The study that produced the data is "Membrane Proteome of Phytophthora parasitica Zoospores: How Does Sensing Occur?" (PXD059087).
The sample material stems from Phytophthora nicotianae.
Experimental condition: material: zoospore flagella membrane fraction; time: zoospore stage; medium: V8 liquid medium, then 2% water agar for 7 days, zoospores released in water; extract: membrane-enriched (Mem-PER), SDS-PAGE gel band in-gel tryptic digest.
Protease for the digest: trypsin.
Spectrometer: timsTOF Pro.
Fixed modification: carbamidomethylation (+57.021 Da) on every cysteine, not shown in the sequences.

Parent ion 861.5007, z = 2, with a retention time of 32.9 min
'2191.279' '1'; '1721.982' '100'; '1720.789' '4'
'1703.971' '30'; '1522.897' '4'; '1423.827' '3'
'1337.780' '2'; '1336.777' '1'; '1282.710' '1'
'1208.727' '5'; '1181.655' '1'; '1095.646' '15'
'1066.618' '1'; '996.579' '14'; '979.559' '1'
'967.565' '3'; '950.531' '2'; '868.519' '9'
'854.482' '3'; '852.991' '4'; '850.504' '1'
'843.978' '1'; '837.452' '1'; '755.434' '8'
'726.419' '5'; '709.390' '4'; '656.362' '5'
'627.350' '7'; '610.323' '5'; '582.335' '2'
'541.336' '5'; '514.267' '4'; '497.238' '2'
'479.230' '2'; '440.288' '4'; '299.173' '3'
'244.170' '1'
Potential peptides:
#1 QAVSQIVQIVDTPVPK - 99%
PTMs: none
Elemental formula: C77H132N20O24
Calculated monoisotopic mass: 1720.9723 Da
Mass error: +8.4 ppm
Share of listed intensity explained: 85%
Bonds covered: 12 of 15
Protein match: Crooked neck protein 1 (AM587_10009570, W2M6S9)
Species: Phytophthora nicotianae
Matched peaks: 244.170 (y2) | 299.173 (b3) | 440.288 (y4) | 497.238 (b5-NH3) | 514.267 (b5) | 541.336 (y5) | 610.323 (b6-NH3) | 627.350 (b6) | 656.362 (y6) | 709.390 (b7-NH3) | 726.419 (b7) | 755.434 (y7) | 837.452 (b8-NH3) | 850.504 (y8-H2O) | 852.991 (p-NH3^2) | 854.482 (b8) | 868.519 (y8) | 950.531 (b9-NH3) | 967.565 (b9) | 979.559 (y9-NH3) | 996.579 (y9) | 1066.618 (b10) | 1095.646 (y10) | 1181.655 (b11) | 1208.727 (y11) | 1282.710 (b12) | 1336.777 (y12) | 1337.780 (y12 iso1) | 1423.827 (y13) | 1522.897 (y14) | 1721.982 (p)